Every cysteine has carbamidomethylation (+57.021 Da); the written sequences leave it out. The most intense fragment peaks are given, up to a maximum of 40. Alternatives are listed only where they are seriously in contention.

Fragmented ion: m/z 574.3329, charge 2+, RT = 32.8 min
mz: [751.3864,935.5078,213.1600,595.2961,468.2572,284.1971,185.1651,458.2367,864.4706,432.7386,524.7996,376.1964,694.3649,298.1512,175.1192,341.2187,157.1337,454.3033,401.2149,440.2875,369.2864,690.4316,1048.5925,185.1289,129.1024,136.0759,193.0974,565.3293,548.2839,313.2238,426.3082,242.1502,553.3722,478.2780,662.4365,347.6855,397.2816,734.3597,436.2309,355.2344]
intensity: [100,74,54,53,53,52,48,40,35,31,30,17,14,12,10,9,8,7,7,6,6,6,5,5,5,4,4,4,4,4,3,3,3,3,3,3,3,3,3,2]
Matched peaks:
175.1192 y1 +R
401.2149 y3 +PE
458.2367 y4 +G
595.2961 y5 +H
298.1512 y5++
694.3649 y6 +V
347.6855 y6++
751.3864 y7 +G
376.1964 y7++
864.4706 y8 +I
432.7386 y8++
935.5078 y9 +A
468.2572 y9++
1048.5925 y10 +L
524.7996 y10++
213.1600 b2 +VL
284.1971 b3 +A
397.2816 b4 +I
454.3033 b5 +G
553.3722 b6 +V
690.4316 b7 +H
734.3597 y7-NH3
185.1651 a2
369.2864 a4
426.3082 a5
662.4365 a7
565.3293 p-H2O++
157.1337 int(LA-CO)
185.1289 int(LA)
242.1502 int(AIG)
341.2187 int(AIGV)
355.2344 int(LAIG)
Proposed peptides: {"VLAIGVHGPER": 0.99}
Modified residues: none
Formula: C51H86N16O14
Monoisotopic mass: 1146.6509 Da
Share of listed intensity explained: 96%
Cleavages seen: 9 of 10
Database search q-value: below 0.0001
Organism: Sulfurospirillum multivorans
Order not shown by the fragments: P9-E10

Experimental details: The study's record names Sulfurospirillum multivorans and Sulfurospirillum cavolei NBRC 109482. Recorded for this sample: material: cells; extract: crude extract, short SDS gel cleanup. The digest was prepared with trypsin. Acquired on Orbitrap Fusion with HCD.